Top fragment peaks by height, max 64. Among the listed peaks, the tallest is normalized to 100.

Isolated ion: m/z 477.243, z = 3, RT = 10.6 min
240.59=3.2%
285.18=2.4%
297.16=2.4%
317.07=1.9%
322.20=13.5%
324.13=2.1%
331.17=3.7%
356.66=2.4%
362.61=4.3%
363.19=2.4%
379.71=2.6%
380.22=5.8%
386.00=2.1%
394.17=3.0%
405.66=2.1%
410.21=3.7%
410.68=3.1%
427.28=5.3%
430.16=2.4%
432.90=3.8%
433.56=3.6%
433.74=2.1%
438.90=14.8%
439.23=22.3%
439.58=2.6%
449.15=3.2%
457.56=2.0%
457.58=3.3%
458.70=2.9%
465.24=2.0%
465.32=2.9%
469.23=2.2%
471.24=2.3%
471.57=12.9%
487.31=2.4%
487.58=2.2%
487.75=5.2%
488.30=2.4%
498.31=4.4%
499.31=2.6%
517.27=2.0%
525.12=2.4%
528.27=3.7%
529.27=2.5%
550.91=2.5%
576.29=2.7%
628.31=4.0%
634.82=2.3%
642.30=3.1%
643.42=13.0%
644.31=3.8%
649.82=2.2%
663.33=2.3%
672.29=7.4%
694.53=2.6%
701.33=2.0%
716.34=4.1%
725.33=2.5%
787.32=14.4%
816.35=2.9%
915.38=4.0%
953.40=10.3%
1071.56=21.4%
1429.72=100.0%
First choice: DSRPSEDGAAIRR [high, 99%]
Molecular formula: C56H96N22O22
Theoretical neutral mass: 1428.7070 Da
Bond coverage: 7 of 12
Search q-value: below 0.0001
Source protein: Transcriptional repressor NrdR (nrdR, B8H533)
Order not shown by the fragments: S2-R3, S5-E6, G8-A9, A10-R12
Fragment annotation: y5-NH3++ = 285.18, y6++ = 322.20, a3 = 331.17, y7++ = 379.71, b7++ = 394.17, y3-NH3 = 427.28, y12+++ = 438.90, y12+++ iso1 = 439.23, p-H2O+++ = 471.24, p-NH3+++ = 471.57, y9++ = 487.75, y4-NH3 = 498.31, b12++ = 628.31, b6 = 672.29, b7 = 787.32, b9 = 915.38, y10 = 1071.56, p = 1429.72

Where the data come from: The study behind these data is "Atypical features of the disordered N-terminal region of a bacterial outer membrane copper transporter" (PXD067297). The sample material stems from Caulobacter vibrioides NA1000. Sample details: strain: NA1000; medium: PYE. Digested with trypsin. The peptides were measured on timsTOF Pro.